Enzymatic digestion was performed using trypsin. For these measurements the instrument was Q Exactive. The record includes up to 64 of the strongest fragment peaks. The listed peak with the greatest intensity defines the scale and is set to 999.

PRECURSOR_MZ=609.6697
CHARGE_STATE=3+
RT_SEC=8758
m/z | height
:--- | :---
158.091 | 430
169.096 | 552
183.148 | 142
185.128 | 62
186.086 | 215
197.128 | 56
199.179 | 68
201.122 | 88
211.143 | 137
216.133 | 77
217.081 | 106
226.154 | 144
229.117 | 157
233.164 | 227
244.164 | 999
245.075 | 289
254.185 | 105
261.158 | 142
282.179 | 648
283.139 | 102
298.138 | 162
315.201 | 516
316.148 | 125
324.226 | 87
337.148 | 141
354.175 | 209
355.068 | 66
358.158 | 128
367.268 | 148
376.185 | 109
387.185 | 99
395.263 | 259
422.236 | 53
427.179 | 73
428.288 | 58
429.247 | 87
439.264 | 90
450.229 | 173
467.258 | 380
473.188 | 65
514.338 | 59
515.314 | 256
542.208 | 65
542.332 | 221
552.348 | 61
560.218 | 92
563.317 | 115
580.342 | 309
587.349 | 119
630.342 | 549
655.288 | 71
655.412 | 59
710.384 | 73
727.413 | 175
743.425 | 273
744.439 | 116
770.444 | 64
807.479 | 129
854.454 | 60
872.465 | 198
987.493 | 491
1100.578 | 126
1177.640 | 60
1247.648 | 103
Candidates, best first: unassigned
Neutral mass: 1825.987 Da